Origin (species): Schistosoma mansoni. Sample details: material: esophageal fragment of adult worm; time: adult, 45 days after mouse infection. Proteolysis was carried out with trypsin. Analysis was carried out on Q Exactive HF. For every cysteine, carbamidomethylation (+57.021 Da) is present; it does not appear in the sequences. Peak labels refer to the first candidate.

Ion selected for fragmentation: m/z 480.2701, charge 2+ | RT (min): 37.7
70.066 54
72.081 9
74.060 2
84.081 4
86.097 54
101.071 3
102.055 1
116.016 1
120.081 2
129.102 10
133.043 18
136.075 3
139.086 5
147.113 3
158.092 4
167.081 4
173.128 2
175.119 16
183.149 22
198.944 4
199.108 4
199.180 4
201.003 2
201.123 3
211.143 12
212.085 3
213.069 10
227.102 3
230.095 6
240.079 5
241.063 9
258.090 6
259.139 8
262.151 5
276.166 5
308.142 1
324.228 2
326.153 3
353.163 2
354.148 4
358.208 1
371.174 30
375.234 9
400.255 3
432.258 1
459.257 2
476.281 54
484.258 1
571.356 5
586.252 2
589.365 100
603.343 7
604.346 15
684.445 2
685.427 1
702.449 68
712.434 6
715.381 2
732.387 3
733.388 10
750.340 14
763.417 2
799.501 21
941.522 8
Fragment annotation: 70.066 imm. P; 72.081 imm. V; 74.060 imm. T; 86.097 imm. L/I; 133.043 a1; 158.092 y1-17; 173.128 int(TV-28); 175.119 y1; 183.149 int(PI-28); 201.123 int(TV); 211.143 int(PI); 230.095 a2; 240.079 b2-18; 258.090 b2; 259.139 y2-17; 276.166 y2; 324.228 int(PIL); 353.163 b3-18; 358.208 y3-17; 371.174 b3; 375.234 y3; 400.255 y7^2; 459.257 y4-17; 476.281 y4; 484.258 b4; 571.356 y5-18; 589.365 y5; 684.445 y6-18; 685.427 y6-17; 702.449 y6; 799.501 y7
Possible peptides:
1. CPILTVTR, probability 99%
Mods: only the fixed ones
Calculated monoisotopic mass: 958.5270 Da
Bonds covered: 7 of 7
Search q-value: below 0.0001
Organism: Schistosoma mansoni
Residues the ladder does not order: none